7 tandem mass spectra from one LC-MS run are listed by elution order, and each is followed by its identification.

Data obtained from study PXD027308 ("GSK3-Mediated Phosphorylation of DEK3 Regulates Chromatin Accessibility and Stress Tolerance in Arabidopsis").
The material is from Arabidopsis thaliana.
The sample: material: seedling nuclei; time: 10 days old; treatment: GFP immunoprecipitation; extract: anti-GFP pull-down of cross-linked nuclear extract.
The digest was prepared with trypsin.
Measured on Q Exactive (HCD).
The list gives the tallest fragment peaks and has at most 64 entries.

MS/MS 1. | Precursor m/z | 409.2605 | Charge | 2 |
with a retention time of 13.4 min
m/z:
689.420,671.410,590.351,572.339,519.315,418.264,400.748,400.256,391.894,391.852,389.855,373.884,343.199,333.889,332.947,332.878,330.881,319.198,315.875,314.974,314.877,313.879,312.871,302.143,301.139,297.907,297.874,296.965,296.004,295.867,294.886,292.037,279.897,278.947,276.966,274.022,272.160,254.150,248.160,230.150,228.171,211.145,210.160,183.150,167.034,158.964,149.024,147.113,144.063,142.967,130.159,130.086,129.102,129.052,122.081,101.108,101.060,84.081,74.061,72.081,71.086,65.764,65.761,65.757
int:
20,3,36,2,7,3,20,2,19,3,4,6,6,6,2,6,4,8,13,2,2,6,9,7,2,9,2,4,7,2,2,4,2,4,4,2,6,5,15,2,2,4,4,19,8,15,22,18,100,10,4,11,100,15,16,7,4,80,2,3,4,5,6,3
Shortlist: {"KVATVATK": 0.99}
Error: -0.6 ppm
Matched intensity: 50%
What each peak is: {"y1": 147.11, "y2": 248.16, "y3": 319.20, "y4": 418.26, "y5": 519.32, "y6": 590.35, "y7": 689.42, "b2": 228.17, "b4": 400.26, "b7": 671.41, "y1-H2O": 129.10, "y1-NH3": 130.09, "y2-H2O": 230.15, "y6-H2O": 572.34, "b2-H2O": 210.16, "b2-NH3": 211.15, "a1": 101.11, "precursor-NH3^2": 400.75, "internal VAT-H2O": 254.15, "internal VAT": 272.16, "internal ATVA": 343.20, "V immonium": 72.08, "T immonium": 74.06, "K-NH3 immonium": 84.08}

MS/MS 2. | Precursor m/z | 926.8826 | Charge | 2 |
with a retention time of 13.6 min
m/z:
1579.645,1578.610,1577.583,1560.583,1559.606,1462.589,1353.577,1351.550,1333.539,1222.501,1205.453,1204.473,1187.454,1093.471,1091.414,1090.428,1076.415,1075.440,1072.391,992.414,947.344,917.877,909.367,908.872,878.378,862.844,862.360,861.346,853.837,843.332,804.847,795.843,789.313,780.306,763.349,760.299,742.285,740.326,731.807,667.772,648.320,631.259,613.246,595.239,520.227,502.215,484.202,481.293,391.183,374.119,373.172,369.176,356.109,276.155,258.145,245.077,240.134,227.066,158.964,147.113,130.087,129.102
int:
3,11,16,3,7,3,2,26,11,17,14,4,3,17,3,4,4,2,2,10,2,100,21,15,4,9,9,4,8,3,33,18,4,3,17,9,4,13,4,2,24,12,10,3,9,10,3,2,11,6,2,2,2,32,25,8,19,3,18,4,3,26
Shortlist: {"EDEKEETNDDKEDEK": 0.99}
Error: +0.7 ppm
Matched intensity: 80%
What each peak is: {"y1": 147.11, "y2": 276.16, "y3": 391.18, "y4": 520.23, "y5": 648.32, "y6": 763.35, "y7": 878.38, "y8": 992.41, "y9": 1093.47, "y10": 1222.50, "y11": 1351.55, "y12^2": 740.33, "y13^2": 804.85, "y14^2": 862.36, "b2": 245.08, "b3": 374.12, "b4": 502.22, "b5": 631.26, "b6": 760.30, "b7": 861.35, "b9": 1090.43, "b10": 1205.45, "b11": 1333.54, "b12": 1462.59, "b12^2": 731.81, "b13^2": 789.31, "b14^2": 853.84, "y1-H2O": 129.10, "y1-NH3": 130.09, "y2-H2O": 258.15, "y3-H2O": 373.17, "y9-H2O": 1075.44, "y11-NH3^2": 667.77, "y13-H2O^2": 795.84, "b2-H2O": 227.07, "b3-H2O": 356.11, "b4-H2O": 484.20, "b5-H2O": 613.25, "b6-H2O": 742.29, "b7-H2O": 843.33, "b9-H2O": 1072.39, "b13-H2O": 1559.61, "b13-NH3": 1560.58, "b13-H2O^2": 780.31, "precursor-H2O^2": 917.88}

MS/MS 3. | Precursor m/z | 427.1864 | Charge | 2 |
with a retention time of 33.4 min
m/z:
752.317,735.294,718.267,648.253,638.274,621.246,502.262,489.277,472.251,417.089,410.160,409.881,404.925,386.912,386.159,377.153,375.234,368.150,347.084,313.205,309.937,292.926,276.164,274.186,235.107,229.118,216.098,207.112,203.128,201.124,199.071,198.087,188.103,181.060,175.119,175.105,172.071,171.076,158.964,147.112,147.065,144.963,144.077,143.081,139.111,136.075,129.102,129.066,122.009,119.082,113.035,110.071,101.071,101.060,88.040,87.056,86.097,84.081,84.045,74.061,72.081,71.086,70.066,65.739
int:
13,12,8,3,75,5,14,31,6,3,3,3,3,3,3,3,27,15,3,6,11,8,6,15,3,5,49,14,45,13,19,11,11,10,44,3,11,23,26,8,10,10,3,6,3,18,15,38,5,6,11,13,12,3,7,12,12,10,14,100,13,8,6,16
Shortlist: {"TNC[+45.9877]NTVR": 0.90}
What each peak is: {"y1": 175.12, "y2": 274.19, "y3": 375.23, "y4": 489.28, "y5": 638.27, "y6": 752.32, "b2": 216.10, "y4-NH3": 472.25, "y5-NH3": 621.25, "y6-NH3": 735.29, "y6-NH3^2": 368.15, "b2-H2O": 198.09, "b2-NH3": 199.07, "b3-H2O": 347.08, "a1": 74.06, "a2": 188.10, "internal TV": 201.12, "V immonium": 72.08, "N immonium": 87.06}

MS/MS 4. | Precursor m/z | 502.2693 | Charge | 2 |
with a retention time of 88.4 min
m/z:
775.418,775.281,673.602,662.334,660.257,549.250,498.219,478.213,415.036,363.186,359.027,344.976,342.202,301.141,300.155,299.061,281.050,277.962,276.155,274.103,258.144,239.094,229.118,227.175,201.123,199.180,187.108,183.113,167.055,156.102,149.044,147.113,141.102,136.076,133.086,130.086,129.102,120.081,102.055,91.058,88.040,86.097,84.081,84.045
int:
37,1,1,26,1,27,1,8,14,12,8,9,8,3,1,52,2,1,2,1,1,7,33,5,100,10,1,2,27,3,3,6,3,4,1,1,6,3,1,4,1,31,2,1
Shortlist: {"DILLADSEK": 0.99}
Error: +0.7 ppm
Matched intensity: 68%
What each peak is: {"y1": 147.11, "y2": 276.16, "y3": 363.19, "y4": 478.21, "y5": 549.25, "y6": 662.33, "y7": 775.42, "b2": 229.12, "b3": 342.20, "y1-H2O": 129.10, "y1-NH3": 130.09, "y2-H2O": 258.14, "a1": 88.04, "a2": 201.12, "internal IL-CO": 199.18, "internal IL": 227.18, "internal ADS": 274.10, "internal LAD": 300.16, "E-H2O immonium": 84.05, "K-NH3 immonium": 84.08, "L/I immonium": 86.10, "E immonium": 102.06}

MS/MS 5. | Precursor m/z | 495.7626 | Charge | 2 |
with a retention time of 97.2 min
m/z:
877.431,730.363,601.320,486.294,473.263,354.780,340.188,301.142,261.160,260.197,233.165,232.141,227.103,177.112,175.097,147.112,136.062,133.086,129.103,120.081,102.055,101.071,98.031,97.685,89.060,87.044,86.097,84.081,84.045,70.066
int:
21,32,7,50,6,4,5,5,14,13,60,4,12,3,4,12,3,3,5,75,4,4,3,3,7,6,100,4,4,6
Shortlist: {"LFEDPELK": 0.99}
Error: +3.7 ppm
Matched intensity: 88%
What each peak is: {"y1": 147.11, "y2": 260.20, "y4": 486.29, "y5": 601.32, "y6": 730.36, "y7": 877.43, "b2": 261.16, "y1-H2O": 129.10, "a2": 233.17, "internal PE": 227.10, "internal PEL": 340.19, "P immonium": 70.07, "E-H2O immonium": 84.05, "K-NH3 immonium": 84.08, "L/I immonium": 86.10, "E immonium": 102.06, "F immonium": 120.08}

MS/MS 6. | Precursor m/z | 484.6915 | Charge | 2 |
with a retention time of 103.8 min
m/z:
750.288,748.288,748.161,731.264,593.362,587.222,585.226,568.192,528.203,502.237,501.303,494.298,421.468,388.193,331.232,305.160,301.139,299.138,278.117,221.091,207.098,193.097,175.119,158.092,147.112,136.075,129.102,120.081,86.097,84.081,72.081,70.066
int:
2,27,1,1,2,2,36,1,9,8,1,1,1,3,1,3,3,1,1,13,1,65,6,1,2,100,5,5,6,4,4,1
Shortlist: {"GYYGGC[+45.9877]FR": 0.90}
What each peak is: {"y1": 175.12, "y4": 528.20, "y5": 585.23, "y6": 748.29, "b2": 221.09, "y1-NH3": 158.09, "y2-NH3": 305.16, "y6-NH3": 731.26, "a2": 193.10, "F immonium": 120.08, "Y immonium": 136.08}

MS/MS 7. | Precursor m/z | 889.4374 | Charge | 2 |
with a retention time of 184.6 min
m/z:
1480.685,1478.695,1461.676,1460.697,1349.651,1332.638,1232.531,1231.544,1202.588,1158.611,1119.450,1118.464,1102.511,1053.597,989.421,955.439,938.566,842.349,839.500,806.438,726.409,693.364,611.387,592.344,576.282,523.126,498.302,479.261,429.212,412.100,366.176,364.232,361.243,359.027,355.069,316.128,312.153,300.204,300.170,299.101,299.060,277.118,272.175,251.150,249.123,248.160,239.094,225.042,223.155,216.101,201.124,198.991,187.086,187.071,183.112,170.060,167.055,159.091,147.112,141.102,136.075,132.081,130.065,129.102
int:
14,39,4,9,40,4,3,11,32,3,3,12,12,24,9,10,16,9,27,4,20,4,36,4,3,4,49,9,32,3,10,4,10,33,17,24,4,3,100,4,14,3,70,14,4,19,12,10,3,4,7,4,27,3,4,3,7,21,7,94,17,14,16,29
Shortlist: {"LWEFC[+45.9877]DVLDIHITK": 0.90}
What each peak is: {"y1": 147.11, "y2": 248.16, "y3": 361.24, "y4": 498.30, "y5": 611.39, "y6": 726.41, "y7": 839.50, "y8": 938.57, "y9": 1053.60, "y10": 1202.59, "y11": 1349.65, "y12": 1478.70, "b2": 300.17, "b3": 429.21, "b4": 576.28, "y1-H2O": 129.10, "y11-NH3": 1332.64, "y12-H2O": 1460.70, "y12-NH3": 1461.68, "a2": 272.18, "internal IH-CO": 223.16, "internal EF-CO": 249.12, "internal IH": 251.15, "internal EF": 277.12, "internal WE": 316.13, "internal IHI": 364.23, "internal DIH": 366.18, "internal FC[+45.9877]D": 412.10, "internal LDIH": 479.26, "W immonium": 159.09}